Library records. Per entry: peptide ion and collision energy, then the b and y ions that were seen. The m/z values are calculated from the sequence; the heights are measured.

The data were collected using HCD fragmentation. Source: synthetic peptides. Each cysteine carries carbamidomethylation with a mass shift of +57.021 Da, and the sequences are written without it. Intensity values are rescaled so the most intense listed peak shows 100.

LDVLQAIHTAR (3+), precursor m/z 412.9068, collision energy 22
BEGIN PEAKS
	175.119	2% [y1]
	229.118	38% [b2]
	242.635	3% [y4 2+]
	246.156	1% [y2]
	299.177	3% [y5 2+]
	328.187	11% [b3]
	334.696	7% [y6 2+]
	347.204	7% [y3]
	398.725	29% [y7 2+]
	441.271	1% [b4]
	455.267	70% [y8 2+]
	484.263	17% [y4]
	504.801	100% [y9 2+]
	562.315	93% [y10 2+]
	597.347	10% [y5]
	640.366	1% [b6]
	668.384	19% [y6]
	796.442	13% [y7]
	909.526	2% [y8]
END PEAKS

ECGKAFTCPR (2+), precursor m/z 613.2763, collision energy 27
BEGIN PEAKS
	175.119	17% [y1]
	272.172	11% [y2]
	290.081	26% [b2]
	347.102	6% [b3]
	432.202	11% [y3]
	440.229	10% [y7 2+]
	468.740	26% [y8 2+]
	475.197	6% [b4]
	533.250	31% [y4]
	546.234	17% [b5]
	548.755	60% [y9 2+]
	680.318	69% [y5]
	751.356	100% [y6]
	879.451	6% [y7]
	936.472	32% [y8]
END PEAKS

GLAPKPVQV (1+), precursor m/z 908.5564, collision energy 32
BEGIN PEAKS
	171.113	7% [b2]
	242.150	13% [b3]
	246.145	26% [y2]
	339.203	6% [b4]
	345.213	4% [y3]
	442.266	100% [y4]
	564.350	8% [b6]
	570.361	12% [y5]
	663.419	16% [b7]
	667.414	97% [y6]
	738.451	24% [y7]
	791.477	10% [b8]
END PEAKS

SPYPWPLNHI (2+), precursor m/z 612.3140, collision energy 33
BEGIN PEAKS
	132.102	24% [y1]
	185.092	57% [b2]
	269.161	26% [y2]
	348.155	18% [b3]
	383.204	14% [y3]
	593.341	100% [y5]
	779.420	21% [y6]
	876.473	67% [y7]
	1039.536	13% [y8]
END PEAKS

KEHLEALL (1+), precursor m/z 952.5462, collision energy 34
BEGIN PEAKS
	245.186	2% [y2]
	258.145	20% [b2]
	395.204	51% [b3]
	445.266	3% [y4]
	508.288	72% [b4]
	637.330	55% [b5]
	695.409	31% [y6]
	708.367	100% [b6]
	821.452	88% [b7]
	824.451	5% [y7]
END PEAKS

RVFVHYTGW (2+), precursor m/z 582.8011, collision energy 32
BEGIN PEAKS
	205.097	37% [y1]
	262.119	26% [y2]
	320.190	85% [b5 2+]
	363.166	9% [y3]
	401.722	24% [b6 2+]
	403.245	5% [b3]
	452.245	34% [b7 2+]
	480.756	32% [b8 2+]
	502.314	59% [b4]
	526.230	5% [y4]
	639.373	100% [b5]
	663.289	8% [y5]
	802.436	18% [b6]
	903.484	3% [b7]
	960.505	8% [b8]
END PEAKS

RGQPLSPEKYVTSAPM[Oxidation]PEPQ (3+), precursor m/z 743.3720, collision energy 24
BEGIN PEAKS
	147.076	18% [y1]
	244.129	100% [y2]
	342.188	3% [b3]
	470.225	10% [y4]
	552.325	4% [b5]
	628.343	4% [b11 2+]
	639.357	9% [b6]
	714.313	6% [y6]
	722.383	5% [b13 2+]
	757.902	9% [b14 2+]
	785.350	2% [y7]
	806.428	3% [b15 2+]
	865.453	2% [b8]
	879.946	28% [b16 2+]
	992.993	75% [b18 2+]
	1514.796	4% [b14]
END PEAKS

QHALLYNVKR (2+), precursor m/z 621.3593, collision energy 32
BEGIN PEAKS
	175.119	56% [y1]
	266.125	17% [b2]
	337.162	25% [b3]
	557.330	19% [y9 2+]
	679.389	64% [y5]
	792.473	73% [y6]
	905.557	50% [y7]
	976.594	100% [y8]
END PEAKS

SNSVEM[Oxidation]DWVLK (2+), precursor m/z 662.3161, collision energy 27
BEGIN PEAKS
	147.113	25% [y1]
	202.082	70% [b2]
	260.197	30% [y2]
	289.114	36% [b3]
	359.265	16% [y3]
	388.183	5% [b4]
	468.728	7% [y7 2+]
	517.225	2% [b5]
	518.263	5% [y8 2+]
	545.345	14% [y4]
	561.779	10% [y9 2+]
	618.800	3% [y10 2+]
	660.372	13% [y5]
	664.261	1% [b6]
	779.288	2% [b7]
	807.407	28% [y6]
	936.450	100% [y7]
	965.367	2% [b8]
	1035.518	32% [y8]
	1064.435	2% [b9]
	1122.550	44% [y9]
	1177.519	1% [b10]
END PEAKS